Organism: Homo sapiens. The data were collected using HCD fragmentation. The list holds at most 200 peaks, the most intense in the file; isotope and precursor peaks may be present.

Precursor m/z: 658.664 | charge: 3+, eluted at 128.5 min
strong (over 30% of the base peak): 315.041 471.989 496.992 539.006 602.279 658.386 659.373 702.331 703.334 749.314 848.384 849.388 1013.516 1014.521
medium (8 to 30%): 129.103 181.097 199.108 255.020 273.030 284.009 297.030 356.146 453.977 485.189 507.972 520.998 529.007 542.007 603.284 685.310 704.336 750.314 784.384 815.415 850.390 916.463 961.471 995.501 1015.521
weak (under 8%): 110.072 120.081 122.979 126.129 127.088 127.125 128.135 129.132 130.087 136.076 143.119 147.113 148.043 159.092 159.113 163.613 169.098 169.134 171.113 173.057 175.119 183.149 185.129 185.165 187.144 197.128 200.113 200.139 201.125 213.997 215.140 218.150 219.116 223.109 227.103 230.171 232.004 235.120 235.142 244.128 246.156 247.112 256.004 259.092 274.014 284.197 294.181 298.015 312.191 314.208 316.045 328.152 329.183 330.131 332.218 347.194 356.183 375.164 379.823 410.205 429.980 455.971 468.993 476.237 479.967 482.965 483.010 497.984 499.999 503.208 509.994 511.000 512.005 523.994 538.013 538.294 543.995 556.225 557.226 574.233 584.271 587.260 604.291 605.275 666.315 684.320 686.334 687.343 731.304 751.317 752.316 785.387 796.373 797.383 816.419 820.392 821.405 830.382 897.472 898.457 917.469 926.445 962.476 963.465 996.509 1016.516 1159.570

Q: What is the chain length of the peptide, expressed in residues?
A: The peptide has 18 residues.

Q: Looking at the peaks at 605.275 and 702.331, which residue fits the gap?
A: Observed 97.056, residue mass 97.053, matched to proline (P).

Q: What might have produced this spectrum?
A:
1. KDGDSVM[Oxidation]VLPTIPEEEAK | 99%

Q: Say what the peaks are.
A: [(1013.516, "y9"), (702.331, "y6"), (848.384, "b8"), (1014.521, "y9 isotope"), (749.314, "b7"), (703.334, "y6 isotope"), (602.279, "b6"), (849.388, "b8 isotope"), (750.314, "b7 isotope"), (129.103, "y1-H2O"), (1015.521, "y9 2nd isotope"), (784.384, "b8-CH4SO"), (961.471, "b9"), (199.108, "int PT"), (485.189, "int PEEE"), (181.097, "int PT-H2O"), (356.146, "int PEE"), (815.415, "y7"), (603.284, "b6 isotope"), (850.390, "b8 2nd isotope"), (685.310, "y6-NH3"), (995.501, "y9-H2O"), (704.336, "y6 2nd isotope"), (916.463, "y8"), (556.225, "int PEEEA"), (227.103, "b2-NH3"), (294.181, "int LPT-H2O"), (476.237, "y4"), (996.509, "y9-H2O isotope"), (584.271, "b6-H2O"), (171.113, "int PT-CO"), (897.472, "b9-CH4SO"), (147.113, "y1"), (962.476, "b9 isotope"), (218.150, "y2"), (820.392, "a8"), (605.275, "y5"), (785.387, "b8-CH4SO isotope"), (816.419, "y7 isotope"), (830.382, "b8-H2O"), (751.317, "b7 2nd isotope"), (219.116, "int VM[Oxidation]-CO"), (247.112, "int VM[Oxidation]"), (312.191, "int LPT"), (347.194, "y3"), (1159.570, "b11"), (1016.516, "y9 3rd isotope"), (898.457, "y8-H2O"), (244.128, "b2"), (587.260, "y5-H2O"), (329.183, "y3-H2O"), (130.087, "y1-NH3"), (917.469, "y8 isotope"), (330.131, "int EEA"), (684.320, "y6-H2O"), (197.128, "int TI-H2O"), (215.140, "int TI"), (731.304, "b7-H2O"), (604.291, "b6 2nd isotope"), (503.208, "b5"), (557.226, "int PEEEA isotope"), (752.316, "b7 3rd isotope"), (200.139, "y2-H2O"), (375.164, "b7++"), (173.057, "int DG"), (259.092, "int EE"), (187.144, "int TI-CO"), (201.125, "y2-NH3"), (200.113, "int PT isotope")]

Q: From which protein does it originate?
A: Peroxiredoxin-6 (PRDX6, P30041), residues 182 to 199.

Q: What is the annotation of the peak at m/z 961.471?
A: That peak, m/z 961.471, is b9: the first 9 residues (KDGDSVMVL), charge 1+.

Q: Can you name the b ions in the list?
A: b2, b5, b6, b7, b8, b9 and b11.

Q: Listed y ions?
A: y1, y2, y3, y4, y5, y6, y7, y8 and y9.